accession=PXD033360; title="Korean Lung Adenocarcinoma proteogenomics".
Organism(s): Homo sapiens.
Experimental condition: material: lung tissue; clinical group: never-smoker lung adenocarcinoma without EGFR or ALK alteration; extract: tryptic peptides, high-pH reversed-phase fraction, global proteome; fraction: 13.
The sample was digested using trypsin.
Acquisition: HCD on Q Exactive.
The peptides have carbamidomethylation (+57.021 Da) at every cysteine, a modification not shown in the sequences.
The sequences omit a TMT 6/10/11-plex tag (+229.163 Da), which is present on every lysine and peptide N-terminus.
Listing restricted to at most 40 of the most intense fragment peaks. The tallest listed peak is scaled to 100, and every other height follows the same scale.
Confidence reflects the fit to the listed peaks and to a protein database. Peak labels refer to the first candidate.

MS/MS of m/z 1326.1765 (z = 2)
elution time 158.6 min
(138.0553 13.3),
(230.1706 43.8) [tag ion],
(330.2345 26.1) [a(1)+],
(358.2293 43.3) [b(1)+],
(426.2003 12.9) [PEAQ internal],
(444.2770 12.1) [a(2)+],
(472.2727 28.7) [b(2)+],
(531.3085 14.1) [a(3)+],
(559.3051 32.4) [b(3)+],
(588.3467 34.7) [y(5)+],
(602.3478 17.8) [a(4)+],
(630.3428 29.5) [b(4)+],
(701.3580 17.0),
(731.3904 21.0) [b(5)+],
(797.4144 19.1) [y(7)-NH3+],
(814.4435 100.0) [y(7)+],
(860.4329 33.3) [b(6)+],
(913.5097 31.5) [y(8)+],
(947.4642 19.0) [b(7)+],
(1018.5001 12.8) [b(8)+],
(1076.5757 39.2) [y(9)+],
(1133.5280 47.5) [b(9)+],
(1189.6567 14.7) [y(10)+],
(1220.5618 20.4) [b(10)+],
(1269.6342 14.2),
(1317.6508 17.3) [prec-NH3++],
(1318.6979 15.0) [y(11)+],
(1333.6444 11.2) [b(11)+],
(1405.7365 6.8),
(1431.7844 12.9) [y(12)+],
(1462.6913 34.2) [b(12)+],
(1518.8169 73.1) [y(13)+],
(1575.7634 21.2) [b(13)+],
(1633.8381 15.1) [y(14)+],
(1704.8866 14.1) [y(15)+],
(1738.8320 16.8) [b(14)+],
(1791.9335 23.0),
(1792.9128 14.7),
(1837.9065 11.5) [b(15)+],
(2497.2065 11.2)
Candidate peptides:
1. QNSATESADSIEIYVPEAQTRL, probability 0.99
Calculated monoisotopic mass: 2650.3289 Da
Precursor mass error: +3.6 ppm
Backbone bonds with an ion: 16 of 21
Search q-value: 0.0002
Protein: Disks large-associated protein 4 (DLGAP4, Q9Y2H0)
Location: 971-992
Neutral mass: 2650.338 Da
Residues the ladder does not order: P16-E17, A18-L22